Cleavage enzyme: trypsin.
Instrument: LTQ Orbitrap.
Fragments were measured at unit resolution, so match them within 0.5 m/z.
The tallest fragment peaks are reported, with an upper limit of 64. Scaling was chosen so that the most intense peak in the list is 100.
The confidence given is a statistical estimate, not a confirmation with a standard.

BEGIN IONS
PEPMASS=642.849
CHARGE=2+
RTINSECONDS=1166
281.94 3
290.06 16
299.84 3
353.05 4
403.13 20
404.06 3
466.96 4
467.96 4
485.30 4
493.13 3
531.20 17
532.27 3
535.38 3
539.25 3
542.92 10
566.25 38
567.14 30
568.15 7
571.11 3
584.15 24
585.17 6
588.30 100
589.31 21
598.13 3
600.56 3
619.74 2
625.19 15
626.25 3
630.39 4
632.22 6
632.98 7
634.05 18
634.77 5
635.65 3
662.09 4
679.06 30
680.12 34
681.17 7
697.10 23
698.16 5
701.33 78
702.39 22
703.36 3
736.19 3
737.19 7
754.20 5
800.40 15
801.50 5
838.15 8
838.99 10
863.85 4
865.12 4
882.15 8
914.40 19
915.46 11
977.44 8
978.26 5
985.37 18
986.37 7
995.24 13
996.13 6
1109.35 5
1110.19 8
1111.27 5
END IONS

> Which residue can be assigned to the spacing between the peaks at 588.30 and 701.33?
Taking the difference yields 113.03, in agreement with leucine or isoleucine (L/I), residue mass 113.08.

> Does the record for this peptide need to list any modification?
No, there is none to report.

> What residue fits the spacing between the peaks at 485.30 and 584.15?
Difference 98.85, in line with valine (V) (residue mass 99.07).

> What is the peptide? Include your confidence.
EAVANVIGQLDR (confidence 99%)

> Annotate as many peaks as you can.
290.06 = y2, 403.13 = y3, 531.20 = y4, 588.30 = y5, 701.33 = y6, 800.40 = y7, 914.40 = y8, 985.37 = y9, 542.92 = y10++, 485.30 = b5, 584.15 = b6, 697.10 = b7, 754.20 = b8, 882.15 = b9, 995.24 = b10, 571.11 = y5-NH3, 281.94 = b3-H2O, 353.05 = b4-H2O, 566.25 = b6-H2O, 680.12 = b7-NH3, 736.19 = b8-H2O, 737.19 = b8-NH3, 977.44 = b10-H2O, 634.05 = prec-H2O++, 404.06 = y3 iso1, 532.27 = y4 iso1, 585.17 = b6 iso1, 589.31 = y5 iso1, 681.17 = b7-NH3 iso1, 698.16 = b7 iso1, 702.39 = y6 iso1, 801.50 = y7 iso1, 915.46 = y8 iso1, 978.26 = b10-H2O iso1, 986.37 = y9 iso1, 996.13 = b10 iso1